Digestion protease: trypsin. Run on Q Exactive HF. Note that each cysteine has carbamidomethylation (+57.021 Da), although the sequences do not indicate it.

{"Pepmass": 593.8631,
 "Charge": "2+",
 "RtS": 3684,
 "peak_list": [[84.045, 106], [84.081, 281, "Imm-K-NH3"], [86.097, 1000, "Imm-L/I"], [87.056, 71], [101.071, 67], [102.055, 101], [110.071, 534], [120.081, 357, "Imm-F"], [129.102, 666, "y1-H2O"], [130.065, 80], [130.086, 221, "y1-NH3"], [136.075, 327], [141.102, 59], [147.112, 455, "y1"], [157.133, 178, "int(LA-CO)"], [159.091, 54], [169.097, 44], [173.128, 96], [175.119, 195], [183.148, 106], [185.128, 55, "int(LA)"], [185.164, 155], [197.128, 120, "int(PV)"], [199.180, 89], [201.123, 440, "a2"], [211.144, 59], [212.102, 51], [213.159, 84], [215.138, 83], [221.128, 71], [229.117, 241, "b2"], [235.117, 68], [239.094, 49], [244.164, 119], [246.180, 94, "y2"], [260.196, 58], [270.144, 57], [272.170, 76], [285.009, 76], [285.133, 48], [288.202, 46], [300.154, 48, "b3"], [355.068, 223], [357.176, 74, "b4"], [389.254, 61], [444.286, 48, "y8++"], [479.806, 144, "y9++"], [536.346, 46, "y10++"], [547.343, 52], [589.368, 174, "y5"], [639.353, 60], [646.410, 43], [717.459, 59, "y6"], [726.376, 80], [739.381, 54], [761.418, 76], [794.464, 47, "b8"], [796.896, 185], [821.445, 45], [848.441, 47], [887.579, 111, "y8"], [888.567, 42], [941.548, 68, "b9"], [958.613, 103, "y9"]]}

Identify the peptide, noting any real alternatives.
DLAGLKPVFVK
Estimated confidence: confident

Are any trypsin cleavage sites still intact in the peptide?
No.